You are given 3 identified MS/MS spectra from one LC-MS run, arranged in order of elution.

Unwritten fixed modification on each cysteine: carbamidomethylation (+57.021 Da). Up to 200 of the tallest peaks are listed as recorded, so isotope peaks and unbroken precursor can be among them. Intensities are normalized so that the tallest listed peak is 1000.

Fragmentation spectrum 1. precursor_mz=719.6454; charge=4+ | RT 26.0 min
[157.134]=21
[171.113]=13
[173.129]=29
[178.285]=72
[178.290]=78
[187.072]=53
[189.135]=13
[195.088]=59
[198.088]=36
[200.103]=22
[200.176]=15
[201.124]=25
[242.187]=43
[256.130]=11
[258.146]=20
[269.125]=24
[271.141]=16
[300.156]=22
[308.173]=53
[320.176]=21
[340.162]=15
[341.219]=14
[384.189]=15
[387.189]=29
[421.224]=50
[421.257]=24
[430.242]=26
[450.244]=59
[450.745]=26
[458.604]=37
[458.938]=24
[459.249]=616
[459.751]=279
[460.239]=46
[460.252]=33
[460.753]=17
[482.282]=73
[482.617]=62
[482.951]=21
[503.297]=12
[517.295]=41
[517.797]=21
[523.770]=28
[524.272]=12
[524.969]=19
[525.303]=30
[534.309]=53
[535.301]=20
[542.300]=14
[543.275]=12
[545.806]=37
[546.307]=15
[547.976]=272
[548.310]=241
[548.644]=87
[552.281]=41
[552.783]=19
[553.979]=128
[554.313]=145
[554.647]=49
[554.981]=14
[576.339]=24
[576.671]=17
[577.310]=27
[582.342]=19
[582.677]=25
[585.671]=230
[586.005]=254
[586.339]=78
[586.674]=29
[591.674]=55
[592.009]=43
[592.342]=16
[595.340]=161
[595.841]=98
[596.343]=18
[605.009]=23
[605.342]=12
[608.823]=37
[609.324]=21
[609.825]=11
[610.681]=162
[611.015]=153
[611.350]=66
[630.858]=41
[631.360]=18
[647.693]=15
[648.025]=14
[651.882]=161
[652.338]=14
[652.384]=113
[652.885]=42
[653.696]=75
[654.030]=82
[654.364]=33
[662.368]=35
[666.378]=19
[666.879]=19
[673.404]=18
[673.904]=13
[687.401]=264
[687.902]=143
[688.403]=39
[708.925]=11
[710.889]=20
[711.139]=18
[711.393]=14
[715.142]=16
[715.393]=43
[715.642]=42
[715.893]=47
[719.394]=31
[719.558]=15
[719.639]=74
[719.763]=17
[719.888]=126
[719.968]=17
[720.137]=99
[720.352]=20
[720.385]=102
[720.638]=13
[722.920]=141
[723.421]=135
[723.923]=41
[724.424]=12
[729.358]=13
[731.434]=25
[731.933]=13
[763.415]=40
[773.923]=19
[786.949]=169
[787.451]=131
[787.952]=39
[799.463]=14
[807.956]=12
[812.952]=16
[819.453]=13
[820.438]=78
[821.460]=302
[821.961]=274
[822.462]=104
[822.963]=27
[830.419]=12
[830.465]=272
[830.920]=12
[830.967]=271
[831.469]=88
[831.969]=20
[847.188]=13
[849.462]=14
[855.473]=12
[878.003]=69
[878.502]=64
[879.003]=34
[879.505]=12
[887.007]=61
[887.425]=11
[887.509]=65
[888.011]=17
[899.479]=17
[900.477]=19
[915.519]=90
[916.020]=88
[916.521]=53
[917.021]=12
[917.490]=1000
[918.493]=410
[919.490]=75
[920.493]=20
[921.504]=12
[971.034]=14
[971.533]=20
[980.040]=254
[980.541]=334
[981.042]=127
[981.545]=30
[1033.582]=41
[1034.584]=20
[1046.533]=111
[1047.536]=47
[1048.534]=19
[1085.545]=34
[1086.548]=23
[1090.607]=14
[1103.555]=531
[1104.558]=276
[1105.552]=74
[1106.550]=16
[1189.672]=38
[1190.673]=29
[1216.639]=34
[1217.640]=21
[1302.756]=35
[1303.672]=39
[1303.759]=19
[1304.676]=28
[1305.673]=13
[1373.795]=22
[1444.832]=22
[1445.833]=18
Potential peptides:
#1 GHIINKGEAIGVIAAQSIGEPGTQLTMR[Methyl] | 0.85
Marked peaks: {"189.135": "y1+", "320.176": "y2+", "421.224": "y3+", "534.309": "y4+", "662.368": "y5+", "763.415": "y6+", "820.438": "y7+", "917.490": "y8+", "459.249": "y8++", "1046.533": "y9+", "523.770": "y9++", "1103.555": "y10+", "552.281": "y10++", "1216.639": "y11+", "608.823": "y11++", "1303.672": "y12+", "652.338": "y12++", "195.088": "b2+", "308.173": "b3+", "421.257": "b4+", "535.301": "b5+", "849.462": "b8+", "1033.582": "b10+", "517.295": "b10++", "1090.607": "b11+", "545.806": "b11++", "1189.672": "b12+", "595.340": "b12++", "1302.756": "b13+", "651.882": "b13++", "1373.795": "b14+", "687.401": "b14++", "458.604": "b14+++", "1444.832": "b15+", "722.920": "b15++", "482.282": "b15+++", "786.949": "b16++", "524.969": "b16+++", "830.465": "b17++", "553.979": "b17+++", "887.007": "b18++", "591.674": "b18+++", "915.519": "b19++", "610.681": "b19+++", "980.040": "b20++", "653.696": "b20+++", "899.479": "y8-H2O+", "450.244": "y8-H2O++", "1085.545": "y10-H2O+", "543.275": "y10-H2O++", "821.460": "b17-H2O++", "878.003": "b18-H2O++", "971.034": "b20-H2O++", "971.533": "b20-NH3++", "715.142": "precursor-H2O++++", "715.393": "precursor-NH3++++", "719.639": "precursor++++", "171.113": "int(IG)", "173.129": "int(SI-CO)", "187.072": "int(GE)", "200.103": "int(AQ)", "201.124": "int(SI)", "256.130": "int(PGT)", "258.146": "int(SIG)", "271.141": "int(AAQ)", "300.156": "int(IGE)", "341.219": "int(IIN)", "384.189": "int(PGTQ)", "387.189": "int(SIGE)", "450.745": "y8-H2O++ isotope", "458.938": "b14+++ isotope", "459.751": "y8++ isotope", "460.252": "y8++ 2nd isotope", "460.753": "y8++ 3rd isotope", "482.617": "b15+++ isotope", "482.951": "b15+++ 2nd isotope", "517.797": "b10++ isotope", "524.272": "y9++ isotope", "525.303": "b16+++ isotope", "546.307": "b11++ isotope", "552.783": "y10++ isotope", "554.313": "b17+++ isotope", "554.647": "b17+++ 2nd isotope", "554.981": "b17+++ 3rd isotope", "592.009": "b18+++ isotope", "592.342": "b18+++ 2nd isotope", "595.841": "b12++ isotope", "596.343": "b12++ 2nd isotope", "609.324": "y11++ isotope", "609.825": "y11++ 2nd isotope", "611.015": "b19+++ isotope", "611.350": "b19+++ 2nd isotope", "652.384": "b13++ isotope", "652.885": "b13++ 2nd isotope", "654.030": "b20+++ isotope", "654.364": "b20+++ 2nd isotope", "687.902": "b14++ isotope", "688.403": "b14++ 2nd isotope", "715.642": "precursor-NH3++++ isotope", "715.893": "precursor-NH3++++ 2nd isotope", "719.888": "precursor++++ isotope", "720.137": "precursor++++ 2nd isotope", "720.385": "precursor++++ 3rd isotope", "723.421": "b15++ isotope", "723.923": "b15++ 2nd isotope", "724.424": "b15++ 3rd isotope", "787.451": "b16++ isotope", "787.952": "b16++ 2nd isotope", "821.961": "b17-H2O++ isotope", "822.462": "b17-H2O++ 2nd isotope", "822.963": "b17-H2O++ 3rd isotope", "830.967": "b17++ isotope", "831.469": "b17++ 2nd isotope", "831.969": "b17++ 3rd isotope", "878.502": "b18-H2O++ isotope", "879.003": "b18-H2O++ 2nd isotope", "879.505": "b18-H2O++ 3rd isotope", "887.509": "b18++ isotope", "888.011": "b18++ 2nd isotope", "916.020": "b19++ isotope", "916.521": "b19++ 2nd isotope", "917.021": "b19++ 3rd isotope", "918.493": "y8+ isotope", "919.490": "y8+ 2nd isotope", "920.493": "y8+ 3rd isotope", "980.541": "b20++ isotope", "981.042": "b20++ 2nd isotope", "981.545": "b20++ 3rd isotope", "1034.584": "b10+ isotope", "1047.536": "y9+ isotope", "1048.534": "y9+ 2nd isotope", "1086.548": "y10-H2O+ isotope", "1104.558": "y10+ isotope", "1105.552": "y10+ 2nd isotope", "1106.550": "y10+ 3rd isotope", "1190.673": "b12+ isotope", "1217.640": "y11+ isotope", "1303.759": "b13+ isotope", "1304.676": "y12+ isotope", "1305.673": "y12+ 2nd isotope", "1445.833": "b15+ isotope"}

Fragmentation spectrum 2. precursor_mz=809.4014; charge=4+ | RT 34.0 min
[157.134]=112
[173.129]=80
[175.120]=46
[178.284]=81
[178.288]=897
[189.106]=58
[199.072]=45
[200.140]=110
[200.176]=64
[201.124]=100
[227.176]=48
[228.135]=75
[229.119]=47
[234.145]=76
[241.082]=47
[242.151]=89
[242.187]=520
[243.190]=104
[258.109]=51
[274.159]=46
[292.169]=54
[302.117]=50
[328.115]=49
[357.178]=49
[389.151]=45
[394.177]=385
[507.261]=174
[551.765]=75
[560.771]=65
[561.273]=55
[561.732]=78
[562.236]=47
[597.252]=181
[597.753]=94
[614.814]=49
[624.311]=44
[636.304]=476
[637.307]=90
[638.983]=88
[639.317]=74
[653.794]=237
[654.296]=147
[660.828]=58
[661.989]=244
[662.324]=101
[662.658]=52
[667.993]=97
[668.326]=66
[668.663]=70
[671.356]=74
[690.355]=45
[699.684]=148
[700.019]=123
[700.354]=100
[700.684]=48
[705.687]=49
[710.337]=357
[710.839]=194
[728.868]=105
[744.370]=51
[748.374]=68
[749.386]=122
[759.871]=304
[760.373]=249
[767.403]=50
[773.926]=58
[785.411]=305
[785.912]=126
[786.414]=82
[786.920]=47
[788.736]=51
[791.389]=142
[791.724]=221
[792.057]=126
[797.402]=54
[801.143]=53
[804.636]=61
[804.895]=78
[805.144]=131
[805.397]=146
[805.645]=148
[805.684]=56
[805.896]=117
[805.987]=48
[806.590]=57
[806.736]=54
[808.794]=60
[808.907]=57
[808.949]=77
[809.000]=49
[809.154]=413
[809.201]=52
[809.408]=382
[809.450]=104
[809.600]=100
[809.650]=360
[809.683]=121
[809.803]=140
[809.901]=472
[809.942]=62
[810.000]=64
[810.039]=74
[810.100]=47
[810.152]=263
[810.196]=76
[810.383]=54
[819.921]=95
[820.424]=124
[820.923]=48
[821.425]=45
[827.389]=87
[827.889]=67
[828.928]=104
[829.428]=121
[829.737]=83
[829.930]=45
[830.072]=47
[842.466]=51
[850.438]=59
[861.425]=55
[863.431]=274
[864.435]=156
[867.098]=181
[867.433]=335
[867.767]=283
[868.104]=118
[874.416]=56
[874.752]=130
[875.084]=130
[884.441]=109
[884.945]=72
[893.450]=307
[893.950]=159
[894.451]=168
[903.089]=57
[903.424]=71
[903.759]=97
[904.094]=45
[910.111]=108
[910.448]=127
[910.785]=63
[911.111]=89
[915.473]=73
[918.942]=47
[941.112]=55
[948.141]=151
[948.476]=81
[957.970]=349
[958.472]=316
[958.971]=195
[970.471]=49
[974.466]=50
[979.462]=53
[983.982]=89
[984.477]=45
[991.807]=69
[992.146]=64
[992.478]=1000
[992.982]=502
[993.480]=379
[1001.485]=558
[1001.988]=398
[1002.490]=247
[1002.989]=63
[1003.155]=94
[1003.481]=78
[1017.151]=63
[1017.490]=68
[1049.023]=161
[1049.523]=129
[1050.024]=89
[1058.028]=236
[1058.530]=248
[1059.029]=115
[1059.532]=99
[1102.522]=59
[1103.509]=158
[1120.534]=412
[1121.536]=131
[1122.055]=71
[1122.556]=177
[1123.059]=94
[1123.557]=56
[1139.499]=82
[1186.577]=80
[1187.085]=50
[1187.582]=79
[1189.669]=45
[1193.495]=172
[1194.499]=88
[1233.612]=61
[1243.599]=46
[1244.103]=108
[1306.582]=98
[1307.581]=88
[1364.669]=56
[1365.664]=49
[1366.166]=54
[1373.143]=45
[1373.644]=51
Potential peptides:
#1 AATGKPLFSSHMIDLSEESLQENIEICSK | 0.99
Marked peaks: {"234.145": "y2+", "394.177": "y3+", "507.261": "y4+", "636.304": "y5+", "749.386": "y6+", "863.431": "y7+", "992.478": "y8+", "1120.534": "y9+", "560.771": "y9++", "1233.612": "y10+", "660.828": "y11++", "614.814": "b12++", "671.356": "b13++", "728.868": "b14++", "785.411": "b15++", "828.928": "b16++", "893.450": "b17++", "957.970": "b18++", "638.983": "b18+++", "1001.485": "b19++", "667.993": "b19+++", "1058.028": "b20++", "705.687": "b20+++", "1122.055": "b21++", "748.374": "b21+++", "1186.577": "b22++", "791.389": "b22+++", "1243.599": "b23++", "867.098": "b24+++", "1364.669": "b25++", "910.111": "b25+++", "974.466": "y8-H2O+", "1102.522": "y9-H2O+", "1103.509": "y9-NH3+", "551.765": "y9-H2O++", "819.921": "b16-H2O++", "884.441": "b17-H2O++", "1049.023": "b20-H2O++", "804.895": "precursor-H2O++++", "805.144": "precursor-NH3++++", "173.129": "int(LS-CO)", "200.140": "int(NI-CO)", "201.124": "int(LS)", "228.135": "int(NI)", "229.119": "int(ID)", "242.151": "int(LQ)", "258.109": "int(QE)", "357.178": "int(ENI)", "561.273": "y9++ isotope", "637.307": "y5+ isotope", "639.317": "b18+++ isotope", "668.326": "b19+++ isotope", "668.663": "b19+++ 2nd isotope", "785.912": "b15++ isotope", "786.414": "b15++ 2nd isotope", "786.920": "b15++ 3rd isotope", "791.724": "b22+++ isotope", "792.057": "b22+++ 2nd isotope", "805.397": "precursor-NH3++++ isotope", "805.645": "precursor-NH3++++ 2nd isotope", "805.896": "precursor-NH3++++ 3rd isotope", "820.424": "b16-H2O++ isotope", "820.923": "b16-H2O++ 2nd isotope", "821.425": "b16-H2O++ 3rd isotope", "829.428": "b16++ isotope", "829.930": "b16++ 2nd isotope", "864.435": "y7+ isotope", "867.433": "b24+++ isotope", "867.767": "b24+++ 2nd isotope", "868.104": "b24+++ 3rd isotope", "884.945": "b17-H2O++ isotope", "893.950": "b17++ isotope", "894.451": "b17++ 2nd isotope", "910.448": "b25+++ isotope", "910.785": "b25+++ 2nd isotope", "911.111": "b25+++ 3rd isotope", "958.472": "b18++ isotope", "958.971": "b18++ 2nd isotope", "993.480": "y8+ isotope", "1001.988": "b19++ isotope", "1002.490": "b19++ 2nd isotope", "1002.989": "b19++ 3rd isotope", "1049.523": "b20-H2O++ isotope", "1050.024": "b20-H2O++ 2nd isotope", "1058.530": "b20++ isotope", "1059.029": "b20++ 2nd isotope", "1059.532": "b20++ 3rd isotope", "1121.536": "y9+ isotope", "1122.556": "b21++ isotope", "1123.059": "b21++ 2nd isotope", "1123.557": "b21++ 3rd isotope", "1187.085": "b22++ isotope", "1187.582": "b22++ 2nd isotope", "1244.103": "b23++ isotope"}

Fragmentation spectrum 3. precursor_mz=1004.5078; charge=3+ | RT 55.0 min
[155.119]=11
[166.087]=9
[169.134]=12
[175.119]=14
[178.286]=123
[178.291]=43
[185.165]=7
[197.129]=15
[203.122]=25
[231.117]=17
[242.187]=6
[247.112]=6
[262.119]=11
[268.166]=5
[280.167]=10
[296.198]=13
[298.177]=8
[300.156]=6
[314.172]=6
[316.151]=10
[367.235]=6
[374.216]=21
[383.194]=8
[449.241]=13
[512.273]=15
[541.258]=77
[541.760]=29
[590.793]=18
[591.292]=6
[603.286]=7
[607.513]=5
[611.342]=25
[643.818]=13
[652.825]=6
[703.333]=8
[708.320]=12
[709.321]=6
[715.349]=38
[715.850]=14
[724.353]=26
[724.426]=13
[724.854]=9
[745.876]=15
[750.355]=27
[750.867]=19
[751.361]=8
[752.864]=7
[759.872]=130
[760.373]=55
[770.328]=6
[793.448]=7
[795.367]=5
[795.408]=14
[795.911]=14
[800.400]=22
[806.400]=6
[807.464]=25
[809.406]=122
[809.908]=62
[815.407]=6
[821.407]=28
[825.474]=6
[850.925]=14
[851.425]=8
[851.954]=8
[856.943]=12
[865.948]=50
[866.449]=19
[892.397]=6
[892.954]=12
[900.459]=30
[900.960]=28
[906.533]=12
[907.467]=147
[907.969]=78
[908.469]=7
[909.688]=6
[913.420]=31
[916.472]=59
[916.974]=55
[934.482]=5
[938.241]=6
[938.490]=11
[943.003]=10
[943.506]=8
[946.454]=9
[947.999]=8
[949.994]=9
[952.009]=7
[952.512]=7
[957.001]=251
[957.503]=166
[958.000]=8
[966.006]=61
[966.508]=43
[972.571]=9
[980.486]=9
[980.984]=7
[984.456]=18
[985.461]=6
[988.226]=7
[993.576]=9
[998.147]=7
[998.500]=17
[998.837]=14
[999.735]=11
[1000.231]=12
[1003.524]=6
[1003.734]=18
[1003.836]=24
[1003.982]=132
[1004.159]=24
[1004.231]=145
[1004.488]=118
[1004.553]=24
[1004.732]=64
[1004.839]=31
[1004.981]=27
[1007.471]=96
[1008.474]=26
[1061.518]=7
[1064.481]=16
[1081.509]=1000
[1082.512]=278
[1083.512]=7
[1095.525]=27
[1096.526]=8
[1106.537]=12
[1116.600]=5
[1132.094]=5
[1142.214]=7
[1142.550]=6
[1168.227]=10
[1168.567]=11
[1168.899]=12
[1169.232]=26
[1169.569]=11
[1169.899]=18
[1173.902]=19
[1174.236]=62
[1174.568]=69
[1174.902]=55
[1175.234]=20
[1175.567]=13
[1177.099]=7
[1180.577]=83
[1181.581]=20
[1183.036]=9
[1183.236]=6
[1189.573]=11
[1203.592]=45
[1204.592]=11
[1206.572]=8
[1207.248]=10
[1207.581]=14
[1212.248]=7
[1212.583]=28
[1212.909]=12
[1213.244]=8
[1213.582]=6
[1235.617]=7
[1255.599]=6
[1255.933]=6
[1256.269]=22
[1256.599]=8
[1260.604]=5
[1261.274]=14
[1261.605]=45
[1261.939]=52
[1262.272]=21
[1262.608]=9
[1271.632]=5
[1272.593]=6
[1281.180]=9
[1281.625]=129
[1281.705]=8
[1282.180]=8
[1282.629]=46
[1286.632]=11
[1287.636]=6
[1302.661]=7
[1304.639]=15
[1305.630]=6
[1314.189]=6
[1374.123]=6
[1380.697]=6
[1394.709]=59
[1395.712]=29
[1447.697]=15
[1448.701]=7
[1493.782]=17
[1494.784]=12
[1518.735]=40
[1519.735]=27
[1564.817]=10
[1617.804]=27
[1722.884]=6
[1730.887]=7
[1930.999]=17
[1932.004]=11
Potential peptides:
#1 KTAEDYLGEPVTE[Methyl]AVITVPAYFNDAQR | 0.90
Marked peaks: {"175.119": "y1+", "374.216": "y3+", "603.286": "y5+", "750.355": "y6+", "913.420": "y7+", "984.456": "y8+", "1081.509": "y9+", "541.258": "y9++", "1180.577": "y10+", "590.793": "y10++", "1281.625": "y11+", "1394.709": "y12+", "1493.782": "y13+", "1564.817": "y14+", "708.320": "b6+", "821.407": "b7+", "1007.471": "b9+", "1203.592": "b11+", "1304.639": "b12+", "652.825": "b12++", "1447.697": "b13+", "724.353": "b13++", "1518.735": "b14+", "759.872": "b14++", "1617.804": "b15+", "809.406": "b15++", "1730.887": "b16+", "865.948": "b16++", "916.472": "b17++", "1930.999": "b18+", "966.006": "b18++", "1064.481": "y9-NH3+", "1286.632": "b12-H2O+", "643.818": "b12-H2O++", "715.349": "b13-H2O++", "750.867": "b14-H2O++", "800.400": "b15-H2O++", "856.943": "b16-H2O++", "907.467": "b17-H2O++", "957.001": "b18-H2O++", "998.500": "precursor-H2O+++", "169.134": "int(PV-CO)", "197.129": "int(PV)", "262.119": "int(FN)", "268.166": "int(VPA)", "280.167": "int(PVT-H2O)", "298.177": "int(PVT)", "300.156": "int(LGE)", "314.172": "int(E[Methyl]AV)", "316.151": "int(TE[Methyl]A)", "383.194": "int(GEPV)", "512.273": "int(PVTE[Methyl]A)", "611.342": "int(PVTE[Methyl]AV)", "541.760": "y9++ isotope", "591.292": "y10++ isotope", "709.321": "b6+ isotope", "715.850": "b13-H2O++ isotope", "724.854": "b13++ isotope", "751.361": "y6+ isotope", "760.373": "b14++ isotope", "809.908": "b15++ isotope", "866.449": "b16++ isotope", "907.969": "b17-H2O++ isotope", "908.469": "b17-H2O++ 2nd isotope", "916.974": "b17++ isotope", "957.503": "b18-H2O++ isotope", "958.000": "b18-H2O++ 2nd isotope", "966.508": "b18++ isotope", "985.461": "y8+ isotope", "998.837": "precursor-H2O+++ isotope", "1008.474": "b9+ isotope", "1082.512": "y9+ isotope", "1083.512": "y9+ 2nd isotope", "1181.581": "y10+ isotope", "1204.592": "b11+ isotope", "1282.629": "y11+ isotope", "1287.636": "b12-H2O+ isotope", "1395.712": "y12+ isotope", "1448.701": "b13+ isotope", "1494.784": "y13+ isotope", "1519.735": "b14+ isotope", "1932.004": "b18+ isotope"}

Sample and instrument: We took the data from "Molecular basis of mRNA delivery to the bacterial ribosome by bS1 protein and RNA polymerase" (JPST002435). This one is from Escherichia coli. Recorded for this sample: fraction: peptide SEC fraction 6. The sample was digested using trypsin. Acquisition: HCD on Orbitrap Fusion Lumos.